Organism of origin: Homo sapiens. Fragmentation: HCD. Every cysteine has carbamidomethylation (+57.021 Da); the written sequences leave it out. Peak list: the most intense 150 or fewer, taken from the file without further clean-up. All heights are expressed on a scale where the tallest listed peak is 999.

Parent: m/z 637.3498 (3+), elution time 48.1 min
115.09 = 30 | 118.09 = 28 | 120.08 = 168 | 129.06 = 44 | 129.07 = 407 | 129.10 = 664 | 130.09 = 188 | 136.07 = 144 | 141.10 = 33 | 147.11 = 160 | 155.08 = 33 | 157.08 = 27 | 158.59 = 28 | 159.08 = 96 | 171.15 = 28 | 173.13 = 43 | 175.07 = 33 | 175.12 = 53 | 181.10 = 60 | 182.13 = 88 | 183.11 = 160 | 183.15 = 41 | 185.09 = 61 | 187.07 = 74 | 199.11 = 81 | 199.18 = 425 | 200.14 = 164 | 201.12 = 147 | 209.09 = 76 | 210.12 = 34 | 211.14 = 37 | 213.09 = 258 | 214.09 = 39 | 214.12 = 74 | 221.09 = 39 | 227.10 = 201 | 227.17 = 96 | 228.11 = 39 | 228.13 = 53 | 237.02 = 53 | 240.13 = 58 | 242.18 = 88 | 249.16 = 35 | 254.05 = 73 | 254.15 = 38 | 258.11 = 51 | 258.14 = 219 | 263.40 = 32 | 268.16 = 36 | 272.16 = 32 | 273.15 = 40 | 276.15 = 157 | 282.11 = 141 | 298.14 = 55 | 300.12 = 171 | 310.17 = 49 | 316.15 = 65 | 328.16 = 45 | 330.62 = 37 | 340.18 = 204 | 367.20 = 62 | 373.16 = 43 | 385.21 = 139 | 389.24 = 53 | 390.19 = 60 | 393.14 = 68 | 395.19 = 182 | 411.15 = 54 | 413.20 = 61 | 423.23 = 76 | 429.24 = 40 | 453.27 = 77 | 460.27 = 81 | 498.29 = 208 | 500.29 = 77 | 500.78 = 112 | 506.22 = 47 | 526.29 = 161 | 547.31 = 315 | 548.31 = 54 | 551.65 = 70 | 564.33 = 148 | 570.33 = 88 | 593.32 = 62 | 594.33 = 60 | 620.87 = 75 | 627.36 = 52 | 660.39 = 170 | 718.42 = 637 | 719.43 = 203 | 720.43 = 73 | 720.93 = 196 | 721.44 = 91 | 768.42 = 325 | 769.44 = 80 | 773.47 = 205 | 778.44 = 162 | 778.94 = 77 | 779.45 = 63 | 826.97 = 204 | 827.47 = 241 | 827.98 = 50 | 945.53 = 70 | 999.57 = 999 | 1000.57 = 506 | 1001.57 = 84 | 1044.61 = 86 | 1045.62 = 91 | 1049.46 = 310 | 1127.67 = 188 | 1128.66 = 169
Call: GAEPDSILKPELLSAIEK
Confidence: 0.99
Modifications: none
Error: -6.9 ppm
From protein: UBX domain-containing protein 6 (UBXN6, Q9BZV1)
Protein's organism: Homo sapiens
Annotation:
| m/z | ion |
|---|---|
| 129.07 | b2 |
| 129.10 | y1-H2O |
| 130.09 | y1-NH3 |
| 147.11 | y1 |
| 254.15 | int(LSA-H2O) |
| 258.11 | b3 |
| 258.14 | y2-H2O |
| 272.16 | int(LSA) |
| 276.15 | y2 |
| 282.11 | int(PDS-H2O) |
| 298.14 | int(AEP) |
| 300.12 | int(PDS) |
| 316.15 | int(DSI) |
| 340.18 | int(PEL) |
| 389.24 | y3 |
| 413.20 | int(PDSI) |
| 453.27 | int(PELL) |
| 460.27 | y4 |
| 500.29 | y9²⁺ |
| 526.29 | int(PDSIL) |
| 547.31 | y5 |
| 548.31 | y5 13C |
| 551.65 | y15³⁺ |
| 564.33 | y10²⁺ |
| 620.87 | y11²⁺ |
| 660.39 | y6 |
| 720.93 | y13²⁺ |
| 721.44 | y13²⁺ 13C |
| 769.44 | y14-H2O²⁺ |
| 773.47 | y7 |
| 778.44 | y14²⁺ |
| 778.94 | y14²⁺ 13C |
| 826.97 | y15²⁺ |
| 827.47 | y15²⁺ 13C |
| 827.98 | y15²⁺ 13C2 |
| 999.57 | y9 |
| 1000.57 | y9 13C |
| 1001.57 | y9 13C2 |